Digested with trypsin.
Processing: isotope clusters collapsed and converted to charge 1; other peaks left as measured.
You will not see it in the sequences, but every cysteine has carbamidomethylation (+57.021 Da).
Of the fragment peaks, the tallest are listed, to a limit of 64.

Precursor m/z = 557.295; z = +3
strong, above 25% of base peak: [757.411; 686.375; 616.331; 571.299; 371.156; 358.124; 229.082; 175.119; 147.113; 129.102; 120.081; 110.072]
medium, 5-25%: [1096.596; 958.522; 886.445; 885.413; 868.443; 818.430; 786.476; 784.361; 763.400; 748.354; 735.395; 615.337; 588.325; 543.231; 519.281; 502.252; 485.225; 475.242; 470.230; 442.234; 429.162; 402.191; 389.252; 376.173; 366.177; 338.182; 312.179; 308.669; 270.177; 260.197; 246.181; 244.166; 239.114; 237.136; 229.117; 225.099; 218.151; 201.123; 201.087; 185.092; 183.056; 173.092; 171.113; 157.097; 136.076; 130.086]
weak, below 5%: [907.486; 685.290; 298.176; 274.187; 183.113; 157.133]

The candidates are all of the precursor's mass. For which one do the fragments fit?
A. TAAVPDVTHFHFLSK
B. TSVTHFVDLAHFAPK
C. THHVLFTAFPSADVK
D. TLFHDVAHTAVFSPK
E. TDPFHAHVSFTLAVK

Which one? C, THHVLFTAFPSADVK.

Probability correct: 0.99
What each peak is:
Imm-F	120.081
Imm-H	110.072
y1-H2O	129.102
y6	616.331
internal PSAD	371.156
y1	147.113
y5-NH3	502.252
y2	246.181
b3	376.173
b7-H2O	818.430
b4	475.242
y1-NH3	130.086
b5	588.325
y5	519.281
b4-H2O²⁺	229.117
b6	735.395
b2	239.114
y7	763.400
y6²⁺	308.669
b8	907.486